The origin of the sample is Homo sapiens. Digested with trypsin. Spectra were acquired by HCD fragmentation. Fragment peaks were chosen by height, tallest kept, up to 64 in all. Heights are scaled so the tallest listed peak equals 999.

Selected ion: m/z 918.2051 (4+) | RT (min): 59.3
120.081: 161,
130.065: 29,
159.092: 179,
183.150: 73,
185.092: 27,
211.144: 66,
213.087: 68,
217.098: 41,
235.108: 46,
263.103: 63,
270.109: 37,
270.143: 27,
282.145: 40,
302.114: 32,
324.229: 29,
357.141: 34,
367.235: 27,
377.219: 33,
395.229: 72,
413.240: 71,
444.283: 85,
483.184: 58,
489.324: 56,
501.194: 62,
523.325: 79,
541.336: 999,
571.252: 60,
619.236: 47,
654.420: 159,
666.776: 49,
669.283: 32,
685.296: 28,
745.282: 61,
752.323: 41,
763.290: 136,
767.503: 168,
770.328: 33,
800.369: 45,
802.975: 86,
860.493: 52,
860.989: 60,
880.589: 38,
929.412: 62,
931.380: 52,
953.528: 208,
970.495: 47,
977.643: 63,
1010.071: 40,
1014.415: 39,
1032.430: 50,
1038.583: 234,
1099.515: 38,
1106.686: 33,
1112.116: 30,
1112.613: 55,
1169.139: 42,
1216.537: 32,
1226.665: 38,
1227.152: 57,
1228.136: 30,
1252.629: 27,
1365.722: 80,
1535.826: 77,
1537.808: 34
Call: FDPDGSGSPATWDNFGIWDNRIDEPILLPPSIK
Conf.: very high
Modified residues: none
Elemental formula: C168H245N41O52
Precursor error: +3.4 ppm
Share of listed intensity explained: 81%
Species: Homo sapiens
Stretches of unproven order: F1-D2, P3-S6, G7-S8, P9-A10, W12-D13, N20-D23, P30-K33
Peak assignments:
120.081: 161 (imm F),
130.065: 29 (unknown),
159.092: 179 (imm W),
183.150: 73 (internal PI-CO),
185.092: 27 (internal SP),
211.144: 66 (internal PI),
213.087: 68 (internal DP),
217.098: 41 (unknown),
235.108: 46 (a2),
263.103: 63 (b2),
270.109: 37 (internal PDG),
270.143: 27 (internal PAT),
282.145: 40 (internal PPS),
302.114: 32 (internal WD),
324.229: 29 (internal PIL),
357.141: 34 (internal PDGS),
367.235: 27 (unknown),
377.219: 33 (unknown),
395.229: 72 (internal LPPS),
413.240: 71 (unknown),
444.283: 85 (y4),
483.184: 58 (unknown),
489.324: 56 (y9^2+),
501.194: 62 (internal PDGSGS),
523.325: 79 (y5-H2O),
541.336: 999 (y5),
571.252: 60 (internal PATWD),
619.236: 47 (b6),
654.420: 159 (y6),
666.776: 49 (unknown),
669.283: 32 (unknown),
685.296: 28 (internal PATWDN),
745.282: 61 (b8-H2O),
752.323: 41 (unknown),
763.290: 136 (b8),
767.503: 168 (y7),
770.328: 33 (unknown),
800.369: 45 (unknown),
802.975: 86 (y14^2+),
860.493: 52 (y15^2+),
860.989: 60 (y15^2+ isotope),
880.589: 38 (y8),
929.412: 62 (unknown),
931.380: 52 (b10),
953.528: 208 (y16^2+),
970.495: 47 (unknown),
977.643: 63 (y9),
1010.071: 40 (y17^2+),
1014.415: 39 (b11-H2O),
1032.430: 50 (b11),
1038.583: 234 (y18^2+),
1099.515: 38 (unknown),
1106.686: 33 (y10),
1112.116: 30 (y19^2+),
1112.613: 55 (y19^2+ isotope),
1169.139: 42 (y20^2+),
1216.537: 32 (b22-NH3^2+),
1226.665: 38 (unknown),
1227.152: 57 (unknown),
1228.136: 30 (unknown),
1252.629: 27 (unknown),
1365.722: 80 (unknown),
1535.826: 77 (unknown),
1537.808: 34 (unknown)